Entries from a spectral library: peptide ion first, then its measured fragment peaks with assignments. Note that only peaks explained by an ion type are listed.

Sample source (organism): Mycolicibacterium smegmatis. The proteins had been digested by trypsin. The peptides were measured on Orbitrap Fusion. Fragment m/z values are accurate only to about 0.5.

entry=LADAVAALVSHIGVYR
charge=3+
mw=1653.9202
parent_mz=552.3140
#|m/z (Th)|Abundance %|label
1|831.45|100|y7
2|157.11|95|a2 or y1-H2O
3|930.46|88|y8
4|185.19|77|b2
5|300.18|49|b3
6|494.31|45|y4
7|832.48|42|y7 iso1
8|1043.59|38|y9
9|1185.72|36|y11
10|607.35|33|y5
11|1114.64|29|y10
12|931.47|29|y8 iso1
13|744.42|28|y6
14|175.13|27|y1
15|593.50|26|y11^2
16|371.24|26|b4
17|1115.64|24|y10 iso1
18|1186.63|24|y11 iso1
19|416.43|24|y7^2
20|558.14|23|y10^2
21|466.06|20|y8^2
22|338.20|16|y2
23|495.16|16|y4 iso1
24|608.26|15|y5 iso1
25|272.18|13|a3
26|522.30|12|y9^2
27|771.65|10|y15^2
28|437.23|10|y3
29|541.26|9|b6
30|736.10|8|y14^2
31|642.76|7|y12^2
//
Chance of being right: 99%

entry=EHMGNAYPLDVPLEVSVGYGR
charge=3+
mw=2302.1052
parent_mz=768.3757
#|m/z (Th)|Abundance %|label
1|1076.64|100|y10
2|803.30|61|b7
3|1077.61|54|y10 iso1
4|136.13|51|imm. Y
5|638.37|39|y6
6|452.25|39|y4
7|737.49|37|y7
8|804.35|34|b7 iso1
9|640.20|33|b6
10|866.39|32|y8
11|175.14|28|y1
12|622.32|23|b6-H2O
13|249.09|23|b2-H2O
14|979.58|23|y9
15|1128.52|20|b10
16|867.45|19|y8 iso1
17|551.32|18|y5
18|738.49|17|y7 iso1
19|1227.61|14|b11
20|157.09|13|y1-H2O
21|641.20|13|b6 iso1
//
Chance of being right: 99%

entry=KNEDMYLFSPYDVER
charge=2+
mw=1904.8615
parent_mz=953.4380
#|m/z (Th)|Abundance %|label
1|1012.50|100|y8
2|865.50|78|y7
3|175.11|71|y1
4|1125.64|69|y9
5|778.43|58|y6
6|403.20|47|y3
7|136.10|45|imm. Y
8|1288.68|40|y10
9|944.56|32|p-H2O^2
10|1013.49|32|y8 iso1
11|866.43|31|y7 iso1
12|894.55|27|b7
13|487.20|27|b4
14|243.20|23|b2
15|1126.62|22|y9 iso1
16|681.45|20|y5
17|215.14|18|a2
18|470.32|18|b4-NH3
19|372.18|18|b3
20|601.31|17|b5-NH3
21|304.19|17|y2
22|226.18|16|b2-NH3
23|1289.60|15|y10 iso1
24|618.31|15|b5
25|157.11|15|y1-H2O
26|781.32|14|b6
27|779.45|14|y6 iso1
28|761.37|14|y6-NH3
//
Chance of being right: 99%

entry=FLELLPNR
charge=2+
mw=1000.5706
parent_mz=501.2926
#|m/z (Th)|Abundance %|label
1|741.43|100|y6
2|233.16|90|a2
3|612.40|51|y5
4|386.25|50|y3
5|261.19|43|b2
6|742.37|28|y6 iso1
7|175.15|25|y1
8|390.20|21|b3
9|243.17|18|b2-H2O
10|373.23|14|b3-NH3
11|854.54|13|y7
12|613.44|13|y5 iso1
13|723.48|12|y6-H2O
14|387.21|11|y3 iso1
15|272.22|7|y2-NH3
16|157.15|6|y1-H2O
17|289.20|5|y2
//
Chance of being right: 99%